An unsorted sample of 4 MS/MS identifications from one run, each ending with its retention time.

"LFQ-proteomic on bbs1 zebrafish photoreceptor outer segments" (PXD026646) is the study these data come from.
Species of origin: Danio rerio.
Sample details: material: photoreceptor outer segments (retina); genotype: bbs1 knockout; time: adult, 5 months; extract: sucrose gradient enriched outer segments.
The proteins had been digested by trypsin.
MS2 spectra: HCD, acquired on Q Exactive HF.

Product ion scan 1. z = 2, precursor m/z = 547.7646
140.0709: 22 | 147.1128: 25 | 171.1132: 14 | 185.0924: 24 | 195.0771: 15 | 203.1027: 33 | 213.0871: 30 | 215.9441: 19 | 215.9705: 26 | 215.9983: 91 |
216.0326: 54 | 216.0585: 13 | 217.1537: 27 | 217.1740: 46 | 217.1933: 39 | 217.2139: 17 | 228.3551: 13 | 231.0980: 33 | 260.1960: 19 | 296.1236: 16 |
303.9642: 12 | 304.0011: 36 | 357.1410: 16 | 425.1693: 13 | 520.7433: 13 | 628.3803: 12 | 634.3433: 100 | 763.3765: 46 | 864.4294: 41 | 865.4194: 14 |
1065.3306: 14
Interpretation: ETTEGTSEIK
P(correct): 0.99
Peak identities: y1 = 147.1128; a2 = 203.1027; b2-H2O = 213.0871; b2 = 231.0980; y2 = 260.1960; y6 = 634.3433; y7 = 763.3765; y8 = 864.4294
Eluted at 19.0 min

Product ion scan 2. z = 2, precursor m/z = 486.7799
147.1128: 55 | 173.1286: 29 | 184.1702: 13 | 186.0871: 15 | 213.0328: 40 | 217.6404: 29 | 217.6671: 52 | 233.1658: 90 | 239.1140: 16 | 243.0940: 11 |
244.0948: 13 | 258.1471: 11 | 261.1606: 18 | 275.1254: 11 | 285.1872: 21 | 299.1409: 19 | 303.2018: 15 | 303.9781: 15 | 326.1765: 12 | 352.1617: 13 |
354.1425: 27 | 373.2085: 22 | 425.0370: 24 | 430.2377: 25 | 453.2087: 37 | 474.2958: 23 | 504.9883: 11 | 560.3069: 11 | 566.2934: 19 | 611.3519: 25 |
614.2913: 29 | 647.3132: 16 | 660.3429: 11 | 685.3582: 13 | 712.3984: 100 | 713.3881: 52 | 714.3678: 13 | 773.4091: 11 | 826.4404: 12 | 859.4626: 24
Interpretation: LFTHDVIK
P(correct): 0.99
Peak identities: y1 = 147.1128; a2 = 233.1658; b2 = 261.1606; int HDV = 352.1617; int THD = 354.1425; y7(2+) = 430.2377; int THDV = 453.2087; y4 = 474.2958; y5 = 611.3519; b5 = 614.2913; y6 = 712.3984; b7 = 826.4404; y7 = 859.4626
Eluted at 37.9 min

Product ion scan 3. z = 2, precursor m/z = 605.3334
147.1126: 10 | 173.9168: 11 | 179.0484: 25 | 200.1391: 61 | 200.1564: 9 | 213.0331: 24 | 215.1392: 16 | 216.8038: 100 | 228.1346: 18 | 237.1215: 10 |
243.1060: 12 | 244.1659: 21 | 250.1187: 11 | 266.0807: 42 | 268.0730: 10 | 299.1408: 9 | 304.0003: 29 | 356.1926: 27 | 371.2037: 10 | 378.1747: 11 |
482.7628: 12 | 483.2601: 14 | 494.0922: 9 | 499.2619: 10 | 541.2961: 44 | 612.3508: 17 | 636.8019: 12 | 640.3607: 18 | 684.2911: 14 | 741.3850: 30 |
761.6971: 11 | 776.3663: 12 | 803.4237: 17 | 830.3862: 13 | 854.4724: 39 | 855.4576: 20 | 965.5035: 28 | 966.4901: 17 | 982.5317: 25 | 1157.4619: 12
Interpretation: NLQLELQHSK
P(correct): 0.99
Peak identities: y1 = 147.1126; a2 = 200.1391; b2 = 228.1346; b3 = 356.1926; y3 = 371.2037; y8-H2O(2+) = 482.7628; y8-NH3(2+) = 483.2601; y4 = 499.2619; y5 = 612.3508; y6 = 741.3850; y7 = 854.4724; y8-NH3 = 965.5035; y8 = 982.5317
Eluted at 38.5 min

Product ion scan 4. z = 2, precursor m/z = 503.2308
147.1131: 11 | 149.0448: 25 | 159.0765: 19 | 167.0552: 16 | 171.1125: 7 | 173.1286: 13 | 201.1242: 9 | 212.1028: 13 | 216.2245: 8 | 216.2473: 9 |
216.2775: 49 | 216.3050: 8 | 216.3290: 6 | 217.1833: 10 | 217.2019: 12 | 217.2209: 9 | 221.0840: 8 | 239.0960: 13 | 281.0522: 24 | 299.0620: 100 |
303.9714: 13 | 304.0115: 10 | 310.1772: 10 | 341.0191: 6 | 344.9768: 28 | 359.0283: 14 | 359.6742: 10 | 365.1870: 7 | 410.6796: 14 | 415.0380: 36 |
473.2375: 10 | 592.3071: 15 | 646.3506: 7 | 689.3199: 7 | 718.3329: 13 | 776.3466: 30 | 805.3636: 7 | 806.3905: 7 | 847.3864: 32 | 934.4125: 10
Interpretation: ASASTDYYK
P(correct): 0.99
Peak identities: y1 = 147.1131; b2 = 159.0765; b3-H2O = 212.1028; y2 = 310.1772; y3 = 473.2375; y5 = 689.3199; y6 = 776.3466; y7 = 847.3864; y8 = 934.4125
Eluted at 21.3 min